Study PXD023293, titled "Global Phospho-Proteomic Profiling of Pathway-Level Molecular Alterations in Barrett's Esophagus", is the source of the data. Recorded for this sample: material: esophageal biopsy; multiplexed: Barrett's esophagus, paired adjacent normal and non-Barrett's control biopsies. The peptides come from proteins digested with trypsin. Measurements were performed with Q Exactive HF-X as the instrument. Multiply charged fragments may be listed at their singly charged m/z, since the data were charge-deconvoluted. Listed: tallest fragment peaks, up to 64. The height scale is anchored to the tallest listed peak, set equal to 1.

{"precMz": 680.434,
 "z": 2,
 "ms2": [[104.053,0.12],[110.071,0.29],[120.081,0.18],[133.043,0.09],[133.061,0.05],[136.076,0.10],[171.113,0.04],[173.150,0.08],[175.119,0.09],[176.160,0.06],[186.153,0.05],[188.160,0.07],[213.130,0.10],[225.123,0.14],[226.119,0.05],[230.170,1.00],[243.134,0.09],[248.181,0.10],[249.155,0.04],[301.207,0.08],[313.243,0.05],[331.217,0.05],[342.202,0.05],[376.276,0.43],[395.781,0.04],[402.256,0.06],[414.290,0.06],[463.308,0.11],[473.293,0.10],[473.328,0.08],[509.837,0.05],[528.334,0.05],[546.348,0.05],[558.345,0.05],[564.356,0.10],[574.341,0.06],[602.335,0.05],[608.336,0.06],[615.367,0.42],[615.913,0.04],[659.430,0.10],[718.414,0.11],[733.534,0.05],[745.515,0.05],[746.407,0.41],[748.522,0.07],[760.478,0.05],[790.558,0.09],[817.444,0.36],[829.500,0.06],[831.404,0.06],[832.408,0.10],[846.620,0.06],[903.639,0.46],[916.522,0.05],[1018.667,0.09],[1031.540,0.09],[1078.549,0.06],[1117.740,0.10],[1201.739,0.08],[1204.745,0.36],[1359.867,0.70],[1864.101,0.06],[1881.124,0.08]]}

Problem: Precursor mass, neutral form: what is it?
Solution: Result 1358.853 Da; calc: (m/z − 1.00728) × 2.

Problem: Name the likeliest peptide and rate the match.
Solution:
1. [+42.0106]-SLVDLGK[+229.1629]K[+229.1629] (99%)

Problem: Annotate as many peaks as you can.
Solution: y1 376.28 | y2 733.53 | y3 790.56 | y4 903.64 | y5 1018.67 | y5++ 509.84 | y6 1117.74 | y7++ 615.91 | b2 243.13 | b3 342.20 | b2-H2O 225.12 | p 1359.87 | cleaved tag 230.17

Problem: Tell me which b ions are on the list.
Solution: b2 and b3.

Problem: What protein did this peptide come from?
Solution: GA-binding protein subunit beta-1 (GABPB1, Q06547), residues 2 to 9.

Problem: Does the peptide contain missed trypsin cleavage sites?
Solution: 1 altogether: after K7.